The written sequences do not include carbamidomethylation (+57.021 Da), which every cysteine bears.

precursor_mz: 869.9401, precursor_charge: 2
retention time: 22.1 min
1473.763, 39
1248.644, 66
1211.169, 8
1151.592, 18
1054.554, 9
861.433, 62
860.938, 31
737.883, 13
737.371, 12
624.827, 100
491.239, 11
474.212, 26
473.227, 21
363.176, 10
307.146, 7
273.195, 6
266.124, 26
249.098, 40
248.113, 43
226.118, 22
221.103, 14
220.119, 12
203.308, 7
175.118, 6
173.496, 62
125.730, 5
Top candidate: QHPQPPPAQNQNQVR
Confidence: probable
Next best: none
Elemental formula: C73H115N27O23; Theoretical neutral mass: 1737.8659 Da; Explained intensity: 80%; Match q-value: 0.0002; From protein: Zyxin (Zyx, Q62523); Protein's organism: Mus musculus; Observed mass: 1737.866 Da
Annotation: y1 at 175.12 | PQ internal at 226.12 | b2-H2O at 248.11 | b2-NH3 at 249.10 | b2 at 266.12 | b3 at 363.18 | b4-H2O at 473.23 | b4-NH3 at 474.21 | b4 at 491.24 | y11 2+ at 624.83 | y13 2+ at 737.37 | parent-H2O 2+ at 860.94 | parent-NH3 2+ at 861.43 | y9 at 1054.55 | y10 at 1151.59 | y11 at 1248.64 | y13 at 1473.76

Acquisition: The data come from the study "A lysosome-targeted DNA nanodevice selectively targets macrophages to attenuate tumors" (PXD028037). This sample is of Mus musculus origin. Protein digestion was performed with trypsin. Precursors were fragmented using HCD; instrument: Orbitrap Fusion Lumos.